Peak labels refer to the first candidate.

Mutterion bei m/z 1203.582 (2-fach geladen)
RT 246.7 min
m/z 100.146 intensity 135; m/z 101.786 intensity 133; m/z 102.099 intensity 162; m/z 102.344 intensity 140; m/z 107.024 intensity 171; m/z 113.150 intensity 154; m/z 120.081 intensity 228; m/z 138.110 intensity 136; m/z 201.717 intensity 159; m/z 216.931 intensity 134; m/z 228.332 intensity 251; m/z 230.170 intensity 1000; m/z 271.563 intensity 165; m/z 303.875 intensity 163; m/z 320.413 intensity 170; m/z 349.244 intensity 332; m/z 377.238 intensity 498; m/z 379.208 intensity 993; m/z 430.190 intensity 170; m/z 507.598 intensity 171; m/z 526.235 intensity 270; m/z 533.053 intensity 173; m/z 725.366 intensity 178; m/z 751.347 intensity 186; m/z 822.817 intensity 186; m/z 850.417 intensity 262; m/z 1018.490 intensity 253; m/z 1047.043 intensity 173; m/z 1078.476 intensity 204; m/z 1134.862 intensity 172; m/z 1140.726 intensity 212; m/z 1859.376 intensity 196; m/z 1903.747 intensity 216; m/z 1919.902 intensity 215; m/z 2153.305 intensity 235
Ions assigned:
* 120.081 = imm. F
* 230.170 = intact tag
* 349.244 = a1
* 377.238 = b1
* 379.208 = y3
* 526.235 = b2
* 751.347 = b5
* 850.417 = b6
* 1018.490 = y9
Putative peptide: [TMT6plex]-FC[Methylthio]PAGVYEFVPLEQGDGFR (high, 90%)
Formula: C108[13C]4H161N24[15N]O30S2; Monoisotopic mass: 2405.1387 Da; Intensity explained: 47%; Cleavages seen: 6 of 18; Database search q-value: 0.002; Protein match: Electron transfer flavoprotein-ubiquinone oxidoreductase (ETFDH, U3KM78); Residues: 560-578; Species: Oryctolagus cuniculus; Order taken from the database: P3-G5, Y7-V10, P11-D16, G17-R19

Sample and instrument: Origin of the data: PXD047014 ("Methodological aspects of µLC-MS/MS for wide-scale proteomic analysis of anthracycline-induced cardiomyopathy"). The analysed material came from Oryctolagus cuniculus. Sample details: strain: New Zealand White; material: left ventricular myocardium; tmt channels: daunorubicin-treated and saline control, 3 animals each. Digested with trypsin. The mass spectrometer used was Q Exactive, with HCD as the fragmentation method.